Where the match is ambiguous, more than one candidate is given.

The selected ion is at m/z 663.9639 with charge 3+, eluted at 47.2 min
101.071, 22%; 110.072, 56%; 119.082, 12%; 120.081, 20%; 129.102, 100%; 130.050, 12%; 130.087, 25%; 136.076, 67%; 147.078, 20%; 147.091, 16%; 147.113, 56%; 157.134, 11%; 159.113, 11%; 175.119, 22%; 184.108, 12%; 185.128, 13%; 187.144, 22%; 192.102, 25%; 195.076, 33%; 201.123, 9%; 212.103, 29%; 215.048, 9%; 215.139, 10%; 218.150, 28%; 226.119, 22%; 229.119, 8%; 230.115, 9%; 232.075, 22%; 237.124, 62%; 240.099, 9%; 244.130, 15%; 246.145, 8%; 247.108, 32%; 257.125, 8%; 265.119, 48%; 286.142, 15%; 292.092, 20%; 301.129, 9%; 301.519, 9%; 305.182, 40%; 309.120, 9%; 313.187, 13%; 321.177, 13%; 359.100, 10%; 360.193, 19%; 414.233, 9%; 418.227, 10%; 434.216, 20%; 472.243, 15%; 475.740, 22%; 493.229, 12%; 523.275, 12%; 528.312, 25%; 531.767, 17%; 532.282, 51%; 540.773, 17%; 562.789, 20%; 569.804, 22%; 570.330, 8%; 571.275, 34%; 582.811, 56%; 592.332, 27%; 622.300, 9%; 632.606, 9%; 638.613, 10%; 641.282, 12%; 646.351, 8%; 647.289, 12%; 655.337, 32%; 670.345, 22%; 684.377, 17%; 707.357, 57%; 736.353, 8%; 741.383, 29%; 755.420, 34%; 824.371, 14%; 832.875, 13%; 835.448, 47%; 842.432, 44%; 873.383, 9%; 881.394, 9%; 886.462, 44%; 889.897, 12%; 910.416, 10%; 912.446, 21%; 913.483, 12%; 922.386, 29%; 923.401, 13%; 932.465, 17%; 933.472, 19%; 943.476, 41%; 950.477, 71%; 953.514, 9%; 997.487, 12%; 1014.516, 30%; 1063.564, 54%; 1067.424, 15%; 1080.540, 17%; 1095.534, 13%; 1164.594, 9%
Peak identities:
y1+ 175.119
y3+ 434.216
y4+ 571.275
y4++ 286.142
y5+ 670.345
y6+ 741.383
y7+ 842.432
y8+ 943.476
y8++ 472.243
y9+ 1080.540
y9++ 540.773
y10++ 622.300
y13++ 832.875
y14++ 889.897
b2+ 212.103
y9-H2O++ 531.767
b2-NH3+ 195.076
b3-NH3+ 309.120
a2+ 184.108
imm. H 110.072
imm. F 120.081
imm. Y 136.076
Peptide: NPNNC[Carbamidomethyl]FYHTTAVHC[Carbamidomethyl]VR
Certainty: very strong, 99%
Chemical formula: C84H124N28O25S2 | Backbone bonds with an ion: 11 of 15 | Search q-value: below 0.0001 | Neutral mass: 1988.870 Da | Residues whose order the peaks leave open: N1-P2, N4-F6, C14-V15
Apparently also in the isolation window: YTLDKDSSISAK (2+), giving y1+ 147.113, y2+ 218.150, b2+ 265.119, y3+ 305.182, b4+ 493.229, y6+ 592.332, y7+ 707.357, b6+ 736.353, y8+ 835.448, b8+ 910.416, y9+ 950.477, y10+ 1063.564

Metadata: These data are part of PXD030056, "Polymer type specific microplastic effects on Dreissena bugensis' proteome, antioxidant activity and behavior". This one is from Dreissena rostriformis bugensis. Sample conditions: material: digestive gland. Protein cleavage by trypsin. Tandem mass spectra were obtained on Q Exactive HF-X.